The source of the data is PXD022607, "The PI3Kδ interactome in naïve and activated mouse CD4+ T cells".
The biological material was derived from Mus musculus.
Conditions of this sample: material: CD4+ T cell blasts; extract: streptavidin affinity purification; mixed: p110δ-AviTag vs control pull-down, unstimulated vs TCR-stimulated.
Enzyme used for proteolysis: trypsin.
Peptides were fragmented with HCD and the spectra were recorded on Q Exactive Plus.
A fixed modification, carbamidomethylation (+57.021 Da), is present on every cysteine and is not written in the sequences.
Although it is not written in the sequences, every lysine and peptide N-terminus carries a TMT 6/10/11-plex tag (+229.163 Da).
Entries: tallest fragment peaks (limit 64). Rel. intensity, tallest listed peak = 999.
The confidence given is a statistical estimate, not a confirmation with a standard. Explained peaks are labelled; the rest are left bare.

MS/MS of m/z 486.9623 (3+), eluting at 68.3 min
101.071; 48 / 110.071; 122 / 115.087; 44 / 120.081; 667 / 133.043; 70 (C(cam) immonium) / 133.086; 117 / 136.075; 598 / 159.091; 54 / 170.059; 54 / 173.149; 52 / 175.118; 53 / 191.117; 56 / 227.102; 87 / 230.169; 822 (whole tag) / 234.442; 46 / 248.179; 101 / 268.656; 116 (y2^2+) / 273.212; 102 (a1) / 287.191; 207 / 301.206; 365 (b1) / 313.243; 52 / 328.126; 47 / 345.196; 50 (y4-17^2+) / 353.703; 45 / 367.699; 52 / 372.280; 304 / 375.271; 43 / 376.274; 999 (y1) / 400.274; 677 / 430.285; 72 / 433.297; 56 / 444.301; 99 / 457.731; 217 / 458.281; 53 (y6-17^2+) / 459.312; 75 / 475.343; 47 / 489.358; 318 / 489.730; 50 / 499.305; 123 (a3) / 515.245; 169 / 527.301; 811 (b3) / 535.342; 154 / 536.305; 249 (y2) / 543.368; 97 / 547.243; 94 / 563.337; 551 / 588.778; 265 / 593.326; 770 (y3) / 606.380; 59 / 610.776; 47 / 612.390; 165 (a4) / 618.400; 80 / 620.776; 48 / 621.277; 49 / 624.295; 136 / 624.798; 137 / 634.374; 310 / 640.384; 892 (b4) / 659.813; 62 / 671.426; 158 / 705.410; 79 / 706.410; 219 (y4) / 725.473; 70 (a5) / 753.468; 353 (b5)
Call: APEILLGCK 99%
Molecular formula: C60[13C]8H117N13[15N]2O17S; Calculated mass: 1457.8682 Da; Error: -2.1 ppm; Matched intensity: 47%; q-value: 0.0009; Source protein: Cyclin-dependent kinase 2 (Cdk2, P97377); Position in protein: 170-178; Order not fixed by the main ion series: P2-E3